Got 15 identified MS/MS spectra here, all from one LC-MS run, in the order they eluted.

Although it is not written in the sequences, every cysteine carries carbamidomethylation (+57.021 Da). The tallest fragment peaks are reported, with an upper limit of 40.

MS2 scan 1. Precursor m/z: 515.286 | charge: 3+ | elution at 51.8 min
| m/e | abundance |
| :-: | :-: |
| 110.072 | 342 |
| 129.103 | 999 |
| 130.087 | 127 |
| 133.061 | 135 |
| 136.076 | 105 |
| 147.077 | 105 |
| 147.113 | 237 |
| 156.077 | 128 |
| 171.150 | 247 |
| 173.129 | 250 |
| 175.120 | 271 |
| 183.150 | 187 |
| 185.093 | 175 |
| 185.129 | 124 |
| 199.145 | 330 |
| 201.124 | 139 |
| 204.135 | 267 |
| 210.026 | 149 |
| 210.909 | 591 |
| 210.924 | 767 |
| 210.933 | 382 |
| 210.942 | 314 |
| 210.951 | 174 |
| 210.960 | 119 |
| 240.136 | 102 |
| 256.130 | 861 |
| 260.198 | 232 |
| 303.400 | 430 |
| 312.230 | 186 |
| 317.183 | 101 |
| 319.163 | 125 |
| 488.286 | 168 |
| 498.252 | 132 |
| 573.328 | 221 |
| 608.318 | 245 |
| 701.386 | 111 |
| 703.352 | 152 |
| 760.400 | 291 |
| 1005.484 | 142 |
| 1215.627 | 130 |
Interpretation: KTVPLSVEKQDDGK - very likely
Interpreted peaks:
129.10	y_1-18
204.14	y_2
608.32	y_11^2
147.11	y_1
1005.48	y_9
1215.63	y_11
130.09	y_1-17
319.16	y_3

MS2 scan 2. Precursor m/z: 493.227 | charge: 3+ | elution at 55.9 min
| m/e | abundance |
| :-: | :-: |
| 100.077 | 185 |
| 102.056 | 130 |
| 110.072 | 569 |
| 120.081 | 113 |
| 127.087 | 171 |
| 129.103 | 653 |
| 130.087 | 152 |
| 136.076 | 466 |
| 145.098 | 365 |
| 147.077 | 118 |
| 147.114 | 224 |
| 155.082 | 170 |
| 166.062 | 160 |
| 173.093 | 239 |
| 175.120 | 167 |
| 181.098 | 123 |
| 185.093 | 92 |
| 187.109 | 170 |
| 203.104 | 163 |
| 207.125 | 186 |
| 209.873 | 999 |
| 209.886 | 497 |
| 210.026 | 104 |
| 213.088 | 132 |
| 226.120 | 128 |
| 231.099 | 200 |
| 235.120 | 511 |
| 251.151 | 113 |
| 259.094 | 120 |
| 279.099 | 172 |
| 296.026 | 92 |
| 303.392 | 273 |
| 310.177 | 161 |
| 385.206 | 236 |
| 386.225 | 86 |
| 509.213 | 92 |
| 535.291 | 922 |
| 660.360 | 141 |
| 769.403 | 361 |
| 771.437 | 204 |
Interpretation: ATEEYDPHPQYK - very likely
Interpreted peaks:
535.29	y_4
129.10	y_1-18
110.07	imm(H)
136.08	imm(Y)
145.10	a_2
769.40	y_6
173.09	b_2
385.21	y_6^2
147.11	y_1
155.08	b_2-18
310.18	y_2
130.09	y_1-17
102.06	imm(E)
147.08	y_2-17^2

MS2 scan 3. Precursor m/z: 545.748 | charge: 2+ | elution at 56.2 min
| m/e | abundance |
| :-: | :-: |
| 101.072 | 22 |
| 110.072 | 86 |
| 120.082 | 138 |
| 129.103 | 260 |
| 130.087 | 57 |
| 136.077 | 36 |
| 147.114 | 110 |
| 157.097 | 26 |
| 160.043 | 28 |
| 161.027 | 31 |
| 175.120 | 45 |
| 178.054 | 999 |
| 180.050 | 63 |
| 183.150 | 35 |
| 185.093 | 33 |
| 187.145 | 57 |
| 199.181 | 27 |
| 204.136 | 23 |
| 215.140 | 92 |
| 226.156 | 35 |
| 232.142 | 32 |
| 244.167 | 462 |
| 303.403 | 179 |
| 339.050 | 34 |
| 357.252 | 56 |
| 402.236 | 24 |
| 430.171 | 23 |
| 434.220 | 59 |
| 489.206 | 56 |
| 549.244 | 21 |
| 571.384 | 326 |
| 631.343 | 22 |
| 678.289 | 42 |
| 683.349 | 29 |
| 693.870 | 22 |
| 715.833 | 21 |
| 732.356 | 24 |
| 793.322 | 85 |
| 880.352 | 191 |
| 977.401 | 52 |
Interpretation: LPSDEDMQR - very likely
Interpreted peaks:
880.35	y_7
793.32	y_6
434.22	y_3
489.21	y_8^2
977.40	y_8
175.12	y_1
678.29	y_5
183.15	a_2
101.07	imm(Q)
549.24	y_4

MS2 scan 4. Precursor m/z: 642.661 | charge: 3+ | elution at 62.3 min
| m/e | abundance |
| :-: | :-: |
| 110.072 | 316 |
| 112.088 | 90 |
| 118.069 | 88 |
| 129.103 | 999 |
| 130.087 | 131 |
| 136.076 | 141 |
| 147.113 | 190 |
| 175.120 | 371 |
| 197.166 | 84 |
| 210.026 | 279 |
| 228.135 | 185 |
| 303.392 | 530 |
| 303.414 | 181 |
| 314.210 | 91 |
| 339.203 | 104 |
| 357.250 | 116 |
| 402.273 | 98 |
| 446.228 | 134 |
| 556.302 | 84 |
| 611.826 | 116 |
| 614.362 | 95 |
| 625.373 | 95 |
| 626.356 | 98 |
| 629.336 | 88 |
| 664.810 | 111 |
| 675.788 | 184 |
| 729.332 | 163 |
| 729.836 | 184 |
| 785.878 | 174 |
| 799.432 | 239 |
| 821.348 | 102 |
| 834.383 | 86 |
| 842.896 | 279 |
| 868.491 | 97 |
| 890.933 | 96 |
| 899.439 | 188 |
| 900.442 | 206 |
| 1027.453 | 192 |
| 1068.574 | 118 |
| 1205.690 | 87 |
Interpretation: KLNIEHNADNMSEVRR - very likely
Interpreted peaks:
175.12	y_1
110.07	imm(H)
842.90	y_14^2
899.44	y_15^2
729.84	y_12^2 M+1
785.88	y_13^2
729.33	y_12^2
446.23	y_7^2
664.81	y_11^2
339.20	b_3-17
890.93	y_15-17^2
112.09	imm(R-17)
629.34	y_5-17
834.38	y_14-17^2

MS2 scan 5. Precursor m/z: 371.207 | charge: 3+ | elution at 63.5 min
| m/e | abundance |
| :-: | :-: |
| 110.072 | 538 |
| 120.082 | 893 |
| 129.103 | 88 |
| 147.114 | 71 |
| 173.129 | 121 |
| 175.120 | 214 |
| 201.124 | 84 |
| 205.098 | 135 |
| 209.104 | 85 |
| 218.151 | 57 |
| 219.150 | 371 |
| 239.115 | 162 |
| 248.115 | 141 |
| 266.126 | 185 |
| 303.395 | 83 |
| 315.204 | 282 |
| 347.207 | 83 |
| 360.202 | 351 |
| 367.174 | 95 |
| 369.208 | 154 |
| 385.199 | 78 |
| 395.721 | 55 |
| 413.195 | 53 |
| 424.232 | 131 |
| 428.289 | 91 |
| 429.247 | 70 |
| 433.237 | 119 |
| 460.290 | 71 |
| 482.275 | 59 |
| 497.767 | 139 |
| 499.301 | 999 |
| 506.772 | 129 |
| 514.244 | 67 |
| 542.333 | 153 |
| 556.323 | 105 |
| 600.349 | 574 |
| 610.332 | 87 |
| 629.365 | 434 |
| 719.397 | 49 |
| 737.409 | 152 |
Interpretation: VFGAHTPQVR - near certain
Interpreted peaks:
499.30	y_4
120.08	imm(F)
600.35	y_5
110.07	imm(H)
219.15	a_2
360.20	y_6-18^2
175.12	y_1
266.13	int GAH
239.12	int HT
369.21	y_6^2
737.41	y_6
497.77	y_9-18^2
205.10	int FG
424.23	y_8-18^2
506.77	y_9^2
433.24	y_8^2
367.17	int GAHT
209.10	int AH
482.28	y_4-17
395.72	y_7-18^2
413.20	int FGAH
719.40	y_6-18

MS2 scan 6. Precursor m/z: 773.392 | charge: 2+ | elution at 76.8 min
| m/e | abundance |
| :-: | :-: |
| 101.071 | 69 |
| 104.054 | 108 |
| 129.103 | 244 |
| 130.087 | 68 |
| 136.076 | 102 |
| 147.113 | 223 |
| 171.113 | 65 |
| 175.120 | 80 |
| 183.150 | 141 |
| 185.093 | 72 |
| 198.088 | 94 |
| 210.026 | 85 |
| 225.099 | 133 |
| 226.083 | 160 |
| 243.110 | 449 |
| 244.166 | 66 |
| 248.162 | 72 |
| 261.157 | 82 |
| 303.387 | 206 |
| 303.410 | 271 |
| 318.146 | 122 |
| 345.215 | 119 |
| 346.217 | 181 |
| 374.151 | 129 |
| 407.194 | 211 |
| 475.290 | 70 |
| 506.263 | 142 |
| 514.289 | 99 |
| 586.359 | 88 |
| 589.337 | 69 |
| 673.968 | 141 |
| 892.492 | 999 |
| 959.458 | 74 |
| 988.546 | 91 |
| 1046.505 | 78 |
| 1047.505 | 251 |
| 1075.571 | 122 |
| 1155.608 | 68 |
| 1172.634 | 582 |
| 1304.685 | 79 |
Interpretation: QNMPSGTIQNTLNK - near certain
Interpreted peaks:
1172.63	y_11
243.11	b_2
129.10	y_1-18
147.11	y_1
226.08	b_2-17
225.10	b_2-18
374.15	b_3
1075.57	y_10
104.05	imm(M)
988.55	y_9
261.16	y_2
475.29	y_4
589.34	y_5
101.07	a_1
1155.61	y_11-17
130.09	y_1-17

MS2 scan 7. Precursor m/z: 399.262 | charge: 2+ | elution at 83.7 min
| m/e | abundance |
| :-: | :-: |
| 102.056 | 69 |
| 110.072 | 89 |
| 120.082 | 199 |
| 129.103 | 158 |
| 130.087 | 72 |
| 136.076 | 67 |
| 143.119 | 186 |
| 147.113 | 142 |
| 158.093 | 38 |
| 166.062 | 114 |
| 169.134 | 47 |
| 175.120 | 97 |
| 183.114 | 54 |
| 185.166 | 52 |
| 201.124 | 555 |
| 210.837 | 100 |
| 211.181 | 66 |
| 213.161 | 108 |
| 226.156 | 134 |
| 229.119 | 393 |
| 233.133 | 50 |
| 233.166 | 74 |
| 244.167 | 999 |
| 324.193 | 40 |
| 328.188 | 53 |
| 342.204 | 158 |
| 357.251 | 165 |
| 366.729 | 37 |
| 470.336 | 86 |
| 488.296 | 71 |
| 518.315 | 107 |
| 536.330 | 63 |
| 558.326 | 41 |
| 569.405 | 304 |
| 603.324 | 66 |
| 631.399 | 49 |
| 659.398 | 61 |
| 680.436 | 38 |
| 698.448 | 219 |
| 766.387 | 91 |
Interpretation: VEVLLPK - near certain
Interpreted peaks:
244.17	y_2
201.12	a_2
229.12	b_2
569.41	y_5
698.45	y_6
357.25	y_3
342.20	int EVL
129.10	y_1-18
147.11	y_1
226.16	y_2-18
213.16	int VL
470.34	y_4
130.09	y_1-17
102.06	imm(E)
328.19	b_3
185.17	int VL-28
324.19	int EVL-18
680.44	y_6-18

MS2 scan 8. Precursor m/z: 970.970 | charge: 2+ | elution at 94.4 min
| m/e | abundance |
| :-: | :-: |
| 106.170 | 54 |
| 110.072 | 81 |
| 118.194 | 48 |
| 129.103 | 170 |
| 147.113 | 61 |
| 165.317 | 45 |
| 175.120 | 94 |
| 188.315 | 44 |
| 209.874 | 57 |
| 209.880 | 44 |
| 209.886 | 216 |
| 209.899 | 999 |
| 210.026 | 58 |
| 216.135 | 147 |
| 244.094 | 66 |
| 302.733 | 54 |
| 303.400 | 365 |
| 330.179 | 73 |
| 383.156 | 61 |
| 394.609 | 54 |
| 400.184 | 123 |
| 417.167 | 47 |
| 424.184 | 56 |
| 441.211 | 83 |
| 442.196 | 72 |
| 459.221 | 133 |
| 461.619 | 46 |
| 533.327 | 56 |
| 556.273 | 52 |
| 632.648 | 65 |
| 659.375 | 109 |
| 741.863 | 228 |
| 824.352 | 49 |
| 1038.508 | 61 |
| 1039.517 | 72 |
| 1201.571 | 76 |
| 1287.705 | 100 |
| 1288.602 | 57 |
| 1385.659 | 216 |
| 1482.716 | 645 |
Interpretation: SKNEPPSYTYDELIER - near certain
Interpreted peaks:
1482.72	y_12
741.86	y_12^2
1385.66	y_11
216.14	b_2
459.22	b_4
659.38	y_5
175.12	y_1
441.21	b_4-18
1201.57	y_9
330.18	b_3
1039.52	y_8 M+1
442.20	b_4-17
1038.51	y_8
1288.60	y_10
556.27	b_5

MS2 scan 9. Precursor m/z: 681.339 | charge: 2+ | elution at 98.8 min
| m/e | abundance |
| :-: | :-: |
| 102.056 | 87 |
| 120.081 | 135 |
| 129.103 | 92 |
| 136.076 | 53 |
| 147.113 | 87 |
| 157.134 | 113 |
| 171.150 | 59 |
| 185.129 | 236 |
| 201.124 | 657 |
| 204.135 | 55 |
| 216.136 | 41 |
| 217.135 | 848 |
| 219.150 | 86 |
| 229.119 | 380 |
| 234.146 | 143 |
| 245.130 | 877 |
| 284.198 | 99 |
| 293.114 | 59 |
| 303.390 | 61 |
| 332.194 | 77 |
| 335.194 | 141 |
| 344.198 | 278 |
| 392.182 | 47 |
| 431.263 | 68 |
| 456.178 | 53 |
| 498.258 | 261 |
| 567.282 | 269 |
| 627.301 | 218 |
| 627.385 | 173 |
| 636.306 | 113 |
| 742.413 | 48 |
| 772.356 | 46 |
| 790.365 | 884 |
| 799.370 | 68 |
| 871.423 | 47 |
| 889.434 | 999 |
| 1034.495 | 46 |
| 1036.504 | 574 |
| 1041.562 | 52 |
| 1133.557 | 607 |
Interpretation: VEPFVYEYTSK - near certain
Interpreted peaks:
889.43	y_7
790.37	y_6
245.13	int PF
217.14	int PF-28
201.12	a_2
1133.56	y_9
1036.50	y_8
229.12	b_2
344.20	int PFV
567.28	y_9^2
498.26	y_4
627.30	y_5
234.15	y_2
335.19	y_3
120.08	imm(F)
636.31	int PFVYE
129.10	y_1-18
147.11	y_1
102.06	imm(E)
799.37	int PFVYEY
293.11	int YE
136.08	imm(Y)
456.18	int YEY
392.18	int VYE
871.42	y_7-18
772.36	y_6-18
216.14	y_2-18
Apparently also in the isolation window: LAVVANPSHLEAVDPVVQGK (3+), giving b_2 185.13, y_2 204.14, b_3 284.20, y_3 332.19, y_4 431.26, y_6 627.39, y_7 742.41, y_10 1041.56

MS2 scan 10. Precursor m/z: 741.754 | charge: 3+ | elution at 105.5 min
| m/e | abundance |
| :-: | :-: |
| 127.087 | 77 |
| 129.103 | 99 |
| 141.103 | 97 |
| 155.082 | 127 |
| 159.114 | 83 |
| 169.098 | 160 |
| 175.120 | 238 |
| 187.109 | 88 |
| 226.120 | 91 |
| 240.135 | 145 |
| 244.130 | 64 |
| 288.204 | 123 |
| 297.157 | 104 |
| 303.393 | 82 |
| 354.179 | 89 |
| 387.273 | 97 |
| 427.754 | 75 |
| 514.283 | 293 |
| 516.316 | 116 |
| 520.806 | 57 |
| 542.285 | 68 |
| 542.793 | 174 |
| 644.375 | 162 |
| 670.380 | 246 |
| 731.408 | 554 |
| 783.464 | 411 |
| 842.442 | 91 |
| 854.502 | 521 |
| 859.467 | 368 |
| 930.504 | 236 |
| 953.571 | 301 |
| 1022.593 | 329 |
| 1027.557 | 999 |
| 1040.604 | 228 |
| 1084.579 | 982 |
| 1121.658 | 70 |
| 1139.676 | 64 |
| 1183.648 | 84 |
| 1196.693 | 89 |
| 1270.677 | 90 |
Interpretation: KLAEEVIAVSVGPAQSQEVIR - near certain
Interpreted peaks:
1027.56	y_9
1084.58	y_10
731.41	y_6
854.50	b_8
783.46	b_7
859.47	y_7
1022.59	b_10-18
953.57	b_9
514.28	y_9^2
670.38	b_6
175.12	y_1
930.50	y_8
1040.60	b_10
542.79	y_10^2
644.38	y_5
169.10	int PA
155.08	int GP
288.20	y_2
516.32	y_4
297.16	int PAQ
141.10	int PA-28
387.27	y_3
842.44	y_7-17
226.12	int GPA
1270.68	y_12
354.18	int GPAQ
1196.69	b_12
187.11	int VS
1183.65	y_11
159.11	int VS-28
127.09	int GP-28
427.75	b_8^2
1121.66	b_11-18
244.13	int SVG
1139.68	b_11
520.81	b_10^2

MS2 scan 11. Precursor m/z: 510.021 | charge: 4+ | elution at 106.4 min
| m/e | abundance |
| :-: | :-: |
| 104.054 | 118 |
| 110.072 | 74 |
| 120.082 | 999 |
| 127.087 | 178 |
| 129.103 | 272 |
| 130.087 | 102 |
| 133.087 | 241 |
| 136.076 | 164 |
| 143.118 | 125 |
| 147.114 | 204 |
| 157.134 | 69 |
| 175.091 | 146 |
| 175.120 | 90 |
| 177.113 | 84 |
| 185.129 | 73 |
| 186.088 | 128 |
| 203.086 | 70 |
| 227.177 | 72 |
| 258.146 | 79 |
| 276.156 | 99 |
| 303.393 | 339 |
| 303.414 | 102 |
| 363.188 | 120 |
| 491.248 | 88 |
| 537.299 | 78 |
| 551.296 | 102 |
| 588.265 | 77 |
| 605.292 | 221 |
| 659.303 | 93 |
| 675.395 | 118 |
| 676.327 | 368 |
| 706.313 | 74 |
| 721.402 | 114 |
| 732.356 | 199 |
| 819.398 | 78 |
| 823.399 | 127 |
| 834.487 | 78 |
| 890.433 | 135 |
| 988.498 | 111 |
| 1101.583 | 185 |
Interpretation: SDKDKTELALLFANQSEK - near certain
Interpreted peaks:
120.08	imm(F)
676.33	y_6
129.10	y_1-18
605.29	y_5
147.11	y_1
1101.58	b_10
186.09	int AN
823.40	y_7
363.19	y_3
988.50	b_9
551.30	b_10^2
130.09	y_1-17
276.16	y_2
659.30	y_6-17
491.25	y_4
258.15	y_2-18
588.27	y_5-17
185.13	int LA
227.18	int LL
157.13	int LA-28

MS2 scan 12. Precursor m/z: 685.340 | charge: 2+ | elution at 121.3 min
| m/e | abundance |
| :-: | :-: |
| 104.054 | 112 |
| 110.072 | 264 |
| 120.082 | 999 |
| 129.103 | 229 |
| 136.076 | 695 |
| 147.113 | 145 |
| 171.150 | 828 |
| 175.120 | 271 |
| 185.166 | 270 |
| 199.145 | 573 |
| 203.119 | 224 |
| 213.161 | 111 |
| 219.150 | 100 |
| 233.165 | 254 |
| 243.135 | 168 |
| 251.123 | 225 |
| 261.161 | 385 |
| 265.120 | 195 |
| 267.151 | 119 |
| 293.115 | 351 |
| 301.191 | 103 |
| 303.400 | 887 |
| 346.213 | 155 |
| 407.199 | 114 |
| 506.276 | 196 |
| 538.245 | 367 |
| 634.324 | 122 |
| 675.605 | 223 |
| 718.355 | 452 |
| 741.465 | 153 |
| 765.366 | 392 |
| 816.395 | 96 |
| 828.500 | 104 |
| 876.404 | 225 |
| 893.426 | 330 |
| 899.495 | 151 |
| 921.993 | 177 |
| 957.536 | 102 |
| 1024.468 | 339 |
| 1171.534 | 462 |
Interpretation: VVFMQMNLMEK - near certain
Interpreted peaks:
120.08	imm(F)
171.15	a_2
199.15	b_2
1171.53	y_9
765.37	y_6
1024.47	y_8
893.43	y_7
129.10	y_1-18
876.40	y_7-17
346.21	b_3
147.11	y_1
634.32	y_5
407.20	y_3
104.05	imm(M)

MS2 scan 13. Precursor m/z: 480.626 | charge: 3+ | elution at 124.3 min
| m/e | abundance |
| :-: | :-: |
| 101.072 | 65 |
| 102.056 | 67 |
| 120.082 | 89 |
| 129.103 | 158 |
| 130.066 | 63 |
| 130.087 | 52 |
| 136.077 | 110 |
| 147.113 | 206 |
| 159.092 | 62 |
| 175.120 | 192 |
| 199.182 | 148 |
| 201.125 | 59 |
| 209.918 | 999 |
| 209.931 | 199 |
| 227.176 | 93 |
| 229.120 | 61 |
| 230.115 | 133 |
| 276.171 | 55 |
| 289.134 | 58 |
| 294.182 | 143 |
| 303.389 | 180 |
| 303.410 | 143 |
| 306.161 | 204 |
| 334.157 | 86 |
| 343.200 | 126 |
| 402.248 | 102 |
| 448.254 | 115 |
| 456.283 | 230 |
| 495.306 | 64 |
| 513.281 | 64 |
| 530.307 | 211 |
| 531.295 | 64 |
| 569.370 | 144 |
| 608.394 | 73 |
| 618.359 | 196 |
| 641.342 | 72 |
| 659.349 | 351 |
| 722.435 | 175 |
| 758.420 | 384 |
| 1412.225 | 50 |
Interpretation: ILTQIIVEQLNR - near certain
Interpreted peaks:
758.42	y_6
659.35	y_5
456.28	b_4
530.31	y_4
175.12	y_1
199.18	a_2
569.37	b_5
343.20	int LTQ
402.25	y_3
227.18	b_2
641.34	y_5-18
102.06	imm(E)
101.07	imm(Q)
513.28	y_4-17

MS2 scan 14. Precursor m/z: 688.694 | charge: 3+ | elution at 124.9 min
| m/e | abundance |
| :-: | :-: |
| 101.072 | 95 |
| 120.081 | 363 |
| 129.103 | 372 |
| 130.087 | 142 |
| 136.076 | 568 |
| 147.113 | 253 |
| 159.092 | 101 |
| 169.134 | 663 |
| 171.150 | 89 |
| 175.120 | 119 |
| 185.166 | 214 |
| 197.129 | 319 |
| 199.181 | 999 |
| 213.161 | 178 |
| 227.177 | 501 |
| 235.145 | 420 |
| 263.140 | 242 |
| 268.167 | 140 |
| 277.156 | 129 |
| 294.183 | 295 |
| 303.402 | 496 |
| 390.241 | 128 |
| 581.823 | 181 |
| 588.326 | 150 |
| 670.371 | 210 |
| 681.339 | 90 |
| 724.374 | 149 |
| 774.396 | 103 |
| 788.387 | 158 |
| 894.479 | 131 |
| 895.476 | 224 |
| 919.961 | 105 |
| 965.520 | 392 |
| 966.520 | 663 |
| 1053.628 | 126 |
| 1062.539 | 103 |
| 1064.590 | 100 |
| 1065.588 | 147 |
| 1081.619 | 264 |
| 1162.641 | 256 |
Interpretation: LLYVVDNGQADHFNALFK - very likely
Interpreted peaks:
199.18	a_2
136.08	imm(Y)
227.18	b_2
129.10	y_1-18
120.08	imm(F)
294.18	y_2
147.11	y_1
788.39	y_14^2
130.09	y_1-17
277.16	y_2-17
390.24	b_3
1062.54	y_9
101.07	imm(Q)
681.34	y_12^2

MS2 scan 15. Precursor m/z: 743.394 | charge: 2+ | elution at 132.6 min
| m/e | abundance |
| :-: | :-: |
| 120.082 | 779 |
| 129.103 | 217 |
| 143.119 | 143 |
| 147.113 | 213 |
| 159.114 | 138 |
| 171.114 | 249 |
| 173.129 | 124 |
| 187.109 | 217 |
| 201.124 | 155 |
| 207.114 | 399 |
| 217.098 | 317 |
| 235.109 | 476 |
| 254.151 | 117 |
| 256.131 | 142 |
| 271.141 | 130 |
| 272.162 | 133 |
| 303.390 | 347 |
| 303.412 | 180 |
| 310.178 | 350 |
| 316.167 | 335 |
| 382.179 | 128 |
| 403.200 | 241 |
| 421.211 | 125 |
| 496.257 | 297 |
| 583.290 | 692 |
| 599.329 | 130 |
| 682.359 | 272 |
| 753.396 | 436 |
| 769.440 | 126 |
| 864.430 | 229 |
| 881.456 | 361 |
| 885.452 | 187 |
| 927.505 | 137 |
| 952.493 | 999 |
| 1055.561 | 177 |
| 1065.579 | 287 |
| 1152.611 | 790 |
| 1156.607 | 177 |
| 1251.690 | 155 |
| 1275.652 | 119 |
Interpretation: FSVSLAQAVSWYK - near certain
Interpreted peaks:
952.49	y_8
1152.61	y_10
120.08	imm(F)
583.29	y_4
235.11	b_2
753.40	y_6
207.11	a_2
881.46	y_7
310.18	y_2
316.17	b_3-18
217.10	b_2-18
496.26	y_3
1065.58	y_9
682.36	y_5
171.11	int AV
403.20	b_4-18
864.43	y_7-17
129.10	y_1-18
187.11	int SV
147.11	y_1
201.12	int SL
1251.69	y_11
143.12	int AV-28
159.11	int SV-28
272.16	int SLA
271.14	int AQA
421.21	b_4
173.13	int SL-28
254.15	int SLA-18

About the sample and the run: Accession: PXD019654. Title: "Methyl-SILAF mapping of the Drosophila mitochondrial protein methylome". Sample species: Drosophila melanogaster. The study maps mitochondrial protein methylation in Drosophila larvae using stable isotope labelling of amino acids in flies (methyl-SILAF) on holidic food. These runs appear to test whether folate species contribute methyl groups to proteins: larvae were fed heavy-labelled serine and total lysates were compared with a background run. The proteins underwent trypsin digestion. Tandem mass spectra were obtained by HCD.